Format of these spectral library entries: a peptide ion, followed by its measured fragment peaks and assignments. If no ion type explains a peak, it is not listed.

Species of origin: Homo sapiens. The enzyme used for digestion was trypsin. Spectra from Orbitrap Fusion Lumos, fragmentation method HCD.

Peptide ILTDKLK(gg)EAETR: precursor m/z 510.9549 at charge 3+
```text
175.120 Th / 16 [y1+]
199.180 Th / 50 [a2+]
227.175 Th / 21 [b2+]
276.167 Th / 23 [y2+]
476.253 Th / 13 [y4+]
544.807 Th / 17 [y8++]
643.843 Th / 13 [y10-H2O++]
652.846 Th / 100 [y10++]
700.374 Th / 10 [y11-H2O++]
709.388 Th / 35 [y11++]
847.422 Th / 21 [y6+]
960.517 Th / 15 [y7+]
```
Probability: 98%

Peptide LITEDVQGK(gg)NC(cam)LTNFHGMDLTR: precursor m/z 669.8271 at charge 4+
```text
187.108 Th / 11 [int(DV-CO)]
199.180 Th / 100 [a2+]
203.103 Th / 12 [int(TE-CO)]
215.103 Th / 6 [int(DV)]
227.175 Th / 20 [b2+]
231.098 Th / 9 [int(TE)]
343.161 Th / 7 [int(DVQ)]
346.126 Th / 43 [int(TED)]
389.252 Th / 13 [y3+]
415.206 Th / 8 [y7++]
596.282 Th / 15 [y10++]
652.827 Th / 13 [y11++]
692.342 Th / 30 [y6+]
702.341 Th / 10 [y17+++]
732.844 Th / 21 [y12++]
740.682 Th / 18 [y18+++]
789.865 Th / 31 [y13++]
811.381 Th / 15 [y7-H2O+]
817.382 Th / 23 [y20+++]
829.401 Th / 31 [y7+]
910.942 Th / 9 [y14++]
911.436 Th / 13 [y14++ iso1]
930.932 Th / 15 [y15-NH3++]
939.444 Th / 53 [y15++]
976.476 Th / 9 [y8+]
994.466 Th / 13 [y16-H2O++]
994.965 Th / 38 [y16-NH3++]
1090.503 Th / 15 [y9+]
1110.521 Th / 14 [y18++]
1191.547 Th / 13 [y10+]
1192.576 Th / 11 [b20-NH3++]
1304.630 Th / 11 [y11+]
```
Probability: 99%